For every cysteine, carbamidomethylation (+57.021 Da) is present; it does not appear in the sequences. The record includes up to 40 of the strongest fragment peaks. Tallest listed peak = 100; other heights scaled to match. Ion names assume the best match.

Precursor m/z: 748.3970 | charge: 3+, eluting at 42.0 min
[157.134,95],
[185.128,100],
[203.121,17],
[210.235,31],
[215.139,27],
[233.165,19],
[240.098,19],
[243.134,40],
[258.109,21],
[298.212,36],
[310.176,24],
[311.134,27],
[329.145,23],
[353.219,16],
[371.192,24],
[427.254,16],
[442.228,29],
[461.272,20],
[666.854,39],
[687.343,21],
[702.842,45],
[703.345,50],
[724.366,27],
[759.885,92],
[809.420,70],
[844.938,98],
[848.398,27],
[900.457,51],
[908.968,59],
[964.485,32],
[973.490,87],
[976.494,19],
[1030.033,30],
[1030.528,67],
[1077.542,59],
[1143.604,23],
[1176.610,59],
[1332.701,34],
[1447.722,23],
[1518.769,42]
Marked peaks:
| m/z | ion |
|---|---|
| 157.13 | a2 |
| 185.13 | b2 |
| 215.14 | internal IE-CO |
| 240.10 | internal EQ-H2O |
| 243.13 | internal IE |
| 258.11 | internal EQ |
| 298.21 | b3 |
| 311.13 | internal EQA-H2O |
| 329.15 | internal EQA |
| 371.19 | internal IEQ |
| 427.25 | b4 |
| 442.23 | internal IEQA |
| 461.27 | y4 |
| 666.85 | y12²⁺ |
| 724.37 | y13²⁺ |
| 759.89 | y14²⁺ |
| 809.42 | y15²⁺ |
| 844.94 | y16²⁺ |
| 848.40 | y7 |
| 900.46 | y17-NH3²⁺ |
| 908.97 | y17²⁺ |
| 964.49 | y18-H2O²⁺ |
| 973.49 | y18²⁺ |
| 976.49 | y8 |
| 1030.03 | y19²⁺ |
| 1030.53 | y19²⁺ M+1 |
| 1077.54 | y9 |
| 1176.61 | y10 |
| 1332.70 | y12 |
| 1447.72 | y13 |
| 1518.77 | y14 |
Candidate: ALIEQAVADGVVTKEEESNIK [0.99]
Modifications: none | Chemical formula: C96H163N25O36 | Bonds covered: 13 of 20 | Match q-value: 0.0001 | Protein's organism: Synechocystis sp. | Precursor neutral mass: 2242.169 Da | Residues whose order the peaks leave open: A1-L2, G10-V11, S18-K21

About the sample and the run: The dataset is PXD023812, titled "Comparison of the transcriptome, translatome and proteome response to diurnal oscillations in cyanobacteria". Origin (species): Synechocystis sp. PCC 6803 substr. GT-I. Sample details: strain: PCC 6803 substrain GT-I; material: cells; medium: BG-11; setting: turbidostat photobioreactor, artificial day-night light regime, 7% CO2. Proteins were subjected to digestion with trypsin. Acquisition details: instrument Q Exactive HF, fragmentation HCD.